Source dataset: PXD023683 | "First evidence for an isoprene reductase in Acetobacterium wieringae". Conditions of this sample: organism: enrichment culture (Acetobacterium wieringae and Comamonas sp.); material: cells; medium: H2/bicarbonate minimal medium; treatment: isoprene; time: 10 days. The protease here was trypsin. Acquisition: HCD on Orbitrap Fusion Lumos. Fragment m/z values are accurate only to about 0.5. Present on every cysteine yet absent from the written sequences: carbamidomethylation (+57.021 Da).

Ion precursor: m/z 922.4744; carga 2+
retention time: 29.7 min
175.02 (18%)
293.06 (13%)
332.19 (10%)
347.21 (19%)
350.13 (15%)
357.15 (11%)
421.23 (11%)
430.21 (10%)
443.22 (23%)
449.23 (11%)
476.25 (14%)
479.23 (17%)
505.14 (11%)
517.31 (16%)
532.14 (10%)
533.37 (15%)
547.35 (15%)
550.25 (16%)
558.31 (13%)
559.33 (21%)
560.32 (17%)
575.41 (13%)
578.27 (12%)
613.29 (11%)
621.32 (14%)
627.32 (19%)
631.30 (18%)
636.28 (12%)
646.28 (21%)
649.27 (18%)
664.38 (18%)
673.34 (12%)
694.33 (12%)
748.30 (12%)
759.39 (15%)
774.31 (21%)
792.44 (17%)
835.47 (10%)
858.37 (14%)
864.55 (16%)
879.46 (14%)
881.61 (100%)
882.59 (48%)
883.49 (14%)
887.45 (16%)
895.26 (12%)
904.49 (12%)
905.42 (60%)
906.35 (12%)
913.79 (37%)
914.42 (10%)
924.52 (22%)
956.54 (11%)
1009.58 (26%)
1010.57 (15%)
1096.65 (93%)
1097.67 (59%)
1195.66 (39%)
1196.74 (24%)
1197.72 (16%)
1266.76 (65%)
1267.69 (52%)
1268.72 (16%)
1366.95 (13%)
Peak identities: 175.02 = y1 +R; 443.22 = y3 +MH; 881.61 = y7; 1009.58 = y8 +K; 1096.65 = y9 +S; 1195.66 = y10 +V; 1266.76 = y11 +A; 350.13 = b3 +EGY; 479.23 = b4 +E; 578.27 = b5 +V; 649.27 = b6 +A; 748.30 = b7 +V; 835.47 = b8 +S; 332.19 = b3-H2O; 631.30 = b6-H2O; 550.25 = a5; 621.32 = a6; 913.79 = prec-H2O++; 882.59 = y7 isotope; 1010.57 = y8 isotope; 1097.67 = y9 isotope; 1196.74 = y10 isotope; 1267.69 = y11 isotope
Candidates:
- EGYEVAVSKPEVIMHR	99%
Calculated monoisotopic mass: 1842.9298 Da
Precursor error: +2.4 ppm
Backbone bonds with an ion: 9 of 15
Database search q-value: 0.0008
Precursor neutral mass: 1842.934 Da